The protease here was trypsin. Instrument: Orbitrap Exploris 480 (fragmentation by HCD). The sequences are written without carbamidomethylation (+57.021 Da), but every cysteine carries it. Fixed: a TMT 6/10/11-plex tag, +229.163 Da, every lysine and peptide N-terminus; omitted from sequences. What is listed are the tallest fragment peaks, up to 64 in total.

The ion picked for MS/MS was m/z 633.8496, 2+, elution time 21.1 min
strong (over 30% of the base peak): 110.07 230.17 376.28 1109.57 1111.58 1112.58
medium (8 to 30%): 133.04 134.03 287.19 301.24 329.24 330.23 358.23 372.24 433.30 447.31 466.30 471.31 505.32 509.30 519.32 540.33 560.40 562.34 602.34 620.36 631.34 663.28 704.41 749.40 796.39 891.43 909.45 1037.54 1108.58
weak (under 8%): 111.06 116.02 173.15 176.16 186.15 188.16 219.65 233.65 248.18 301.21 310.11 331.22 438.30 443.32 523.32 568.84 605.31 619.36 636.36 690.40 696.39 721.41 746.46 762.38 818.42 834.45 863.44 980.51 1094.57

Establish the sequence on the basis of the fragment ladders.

Taking the precursor at m/z 633.8496 with its charge of 2+, we get a neutral mass of 1265.685 Da.

Series: y; read from: C-terminus; start: water plus a proton (19.018):
y1 376.28: +357.26 = K(+229.16)
y2 505.32: +129.04 = E
y3 636.36: +131.04 = M
y4 796.39: +160.03 = C(+57.02)
y6 980.51: +184.12 = maybe A + L/I; order not shown
Delta mass, final y ion to intact peptide (MH+): 286.18 = G with the terminal +229.16

Series: b; read from: N-terminus; start: a proton (1.007):
b1 287.19: +286.18 = G with the terminal +229.16
b2 358.23: +71.04 = A
b3 471.31: +113.08 = L/I
b4 631.34: +160.03 = C(+57.02)
b5 762.38: +131.04 = M
b6 891.43: +129.05 = E
What remains between the final b ion and the whole peptide (MH+, less water)? 357.25 = K(+229.16)

The peptide in the match is GALCMEK, at 1265.688 Da by calculation. The mass differences alone cannot distinguish L from I.

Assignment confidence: secure, 99%
Peak labels: 376.28 y1 +K | 505.32 y2 +E | 636.36 y3 +M | 796.39 y4 +C | 980.51 y6 +AL | 287.19 b1 +G | 358.23 b2 +A | 471.31 b3 +L | 631.34 b4 +C | 762.38 b5 +M | 891.43 b6 +E | 330.23 a2 | 443.32 a3 | 133.04 Imm-C(cam) | 230.17 cleaved tag